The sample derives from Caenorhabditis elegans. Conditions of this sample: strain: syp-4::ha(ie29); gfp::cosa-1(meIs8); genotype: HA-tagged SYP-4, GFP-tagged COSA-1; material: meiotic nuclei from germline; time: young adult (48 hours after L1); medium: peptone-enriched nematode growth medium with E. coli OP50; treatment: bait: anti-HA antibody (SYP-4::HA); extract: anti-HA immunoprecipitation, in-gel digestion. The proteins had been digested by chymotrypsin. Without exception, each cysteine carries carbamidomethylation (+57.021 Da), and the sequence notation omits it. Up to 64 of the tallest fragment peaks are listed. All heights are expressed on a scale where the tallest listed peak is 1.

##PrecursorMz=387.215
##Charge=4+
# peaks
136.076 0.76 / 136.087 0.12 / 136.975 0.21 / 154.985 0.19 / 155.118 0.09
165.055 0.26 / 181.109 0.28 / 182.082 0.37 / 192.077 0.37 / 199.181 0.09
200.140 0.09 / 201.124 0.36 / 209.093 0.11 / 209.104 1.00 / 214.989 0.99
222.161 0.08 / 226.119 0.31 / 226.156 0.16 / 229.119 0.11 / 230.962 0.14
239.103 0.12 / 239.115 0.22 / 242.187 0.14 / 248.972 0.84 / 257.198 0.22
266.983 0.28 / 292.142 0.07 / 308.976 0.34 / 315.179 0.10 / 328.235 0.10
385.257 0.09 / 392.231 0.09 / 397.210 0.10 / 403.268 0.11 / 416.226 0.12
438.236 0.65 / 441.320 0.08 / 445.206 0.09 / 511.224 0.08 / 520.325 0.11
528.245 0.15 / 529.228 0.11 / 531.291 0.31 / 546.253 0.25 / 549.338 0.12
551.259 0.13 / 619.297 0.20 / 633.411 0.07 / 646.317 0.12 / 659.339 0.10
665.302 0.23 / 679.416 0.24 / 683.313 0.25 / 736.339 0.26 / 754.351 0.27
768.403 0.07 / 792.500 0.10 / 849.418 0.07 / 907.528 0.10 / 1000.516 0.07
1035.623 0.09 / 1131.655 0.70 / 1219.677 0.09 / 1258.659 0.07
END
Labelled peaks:
| m/z | ion |
|---|---|
| 182.08 | y1 |
| 239.10 | y2 |
| 438.24 | y4 |
| 679.42 | y6 |
| 792.50 | y7 |
| 907.53 | y8 |
| 1035.62 | y9 |
| 209.10 | b2 |
| 511.22 | b5 |
| 754.35 | b7 |
| 1131.66 | y10-H2O |
| 292.14 | b3-H2O |
| 736.34 | b7-H2O |
| 849.42 | b8-H2O |
| 1219.68 | b11-NH3 |
| 181.11 | a2 |
| 328.24 | internal KKA |
| 385.26 | internal KKAG |
| 441.32 | internal IKKA |
| 445.21 | internal SNKD |
| 136.08 | immonium Y |
Top hit: AHTSNKDIIKKAGY
Probability: 0.99
Molecular formula: C68H112N20O21 | Share of listed intensity explained: 39% | Cleavages seen: 8 of 13 | Taxon: Caenorhabditis elegans | Measured neutral mass: 1544.831 Da | Order not shown by the fragments: A1-H2, T3-N5, I9-K10, K11-A12